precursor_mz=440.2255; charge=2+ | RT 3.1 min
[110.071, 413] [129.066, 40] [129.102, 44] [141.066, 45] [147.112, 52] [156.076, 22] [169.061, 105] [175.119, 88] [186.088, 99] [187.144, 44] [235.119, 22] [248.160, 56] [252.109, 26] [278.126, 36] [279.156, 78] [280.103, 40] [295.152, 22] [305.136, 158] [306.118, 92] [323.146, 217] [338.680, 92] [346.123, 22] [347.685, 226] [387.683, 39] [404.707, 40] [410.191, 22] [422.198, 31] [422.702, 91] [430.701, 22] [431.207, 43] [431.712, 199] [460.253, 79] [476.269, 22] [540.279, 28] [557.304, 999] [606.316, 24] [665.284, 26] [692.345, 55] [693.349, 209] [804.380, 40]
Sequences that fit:
1) ANHPGVER 0.99
Elemental formula: C36H58N14O12
Backbone bonds with an ion: 5 of 7
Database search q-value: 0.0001
Precursor neutral mass: 878.436 Da
What each peak is: 110.071 imm(H); 169.061 b2-NH3; 175.119 y1; 186.088 b2; 235.119 internal HP; 252.109 internal NH; 279.156 y5++; 295.152 a3; 305.136 b3-H2O; 306.118 b3-NH3; 323.146 b3; 338.680 y6-H2O++; 347.685 y6++; 404.707 y7++; 431.712 precursor-NH3++; 460.253 y4; 540.279 y5-NH3; 557.304 y5

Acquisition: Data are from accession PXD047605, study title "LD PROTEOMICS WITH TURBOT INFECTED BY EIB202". In terms of species, the sample is from Scophthalmus maximus. Conditions of this sample: material: liver lipid droplets; time: 48 hours post-injection; treatment: PBS injection (control). The protease used was trypsin. The instrument was Q Exactive HF, and the fragmentation method was HCD.